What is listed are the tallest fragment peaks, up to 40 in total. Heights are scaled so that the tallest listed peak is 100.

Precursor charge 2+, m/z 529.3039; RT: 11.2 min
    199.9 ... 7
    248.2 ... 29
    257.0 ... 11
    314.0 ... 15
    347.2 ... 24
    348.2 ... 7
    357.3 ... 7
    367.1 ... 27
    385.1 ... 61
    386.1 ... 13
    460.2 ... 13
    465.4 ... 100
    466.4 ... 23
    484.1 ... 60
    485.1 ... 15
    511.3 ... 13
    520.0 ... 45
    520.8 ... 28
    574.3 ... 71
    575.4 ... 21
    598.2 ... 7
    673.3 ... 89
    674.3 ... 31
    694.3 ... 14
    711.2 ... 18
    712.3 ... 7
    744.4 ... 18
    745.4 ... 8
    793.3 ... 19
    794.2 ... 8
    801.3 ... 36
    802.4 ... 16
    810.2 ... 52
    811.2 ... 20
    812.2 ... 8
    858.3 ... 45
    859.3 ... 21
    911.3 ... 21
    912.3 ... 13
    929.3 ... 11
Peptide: GAAGGAVNIVTK (secure, 99%)
PTMs: none
Calculated monoisotopic mass: 1056.5928 Da
Explained intensity: 90%
Backbone bonds with an ion: 10 of 11
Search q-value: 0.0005
Observed mass: 1056.593 Da
Residues the ladder does not order: G1-A2
Interpreted peaks:
b(3) 199.9
y(2) 248.2
b(4) 257.0
b(5) 314.0
b(6)-H2O 367.1
b(6) 385.1
b(6) isotope 386.1
y(4) 460.2
y(10)++ 465.4
b(7) 484.1
b(7) isotope 485.1
parent-H2O++ 520.0
y(5) 574.3
y(5) isotope 575.4
b(8) 598.2
y(6) 673.3
y(6) isotope 674.3
b(9)-NH3 694.3
b(9) 711.2
b(9) isotope 712.3
y(7) 744.4
y(7) isotope 745.4
b(10)-NH3 793.3
b(10)-NH3 isotope 794.2
y(8) 801.3
y(8) isotope 802.4
b(10) 810.2
b(10) isotope 811.2
y(9) 858.3
y(9) isotope 859.3
b(11) 911.3
b(11) isotope 912.3
y(10) 929.3

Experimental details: The protease used was trypsin. The mass spectrometer used for acquisition was LTQ Orbitrap. Fragments were measured at unit resolution, so match them within 0.5 m/z.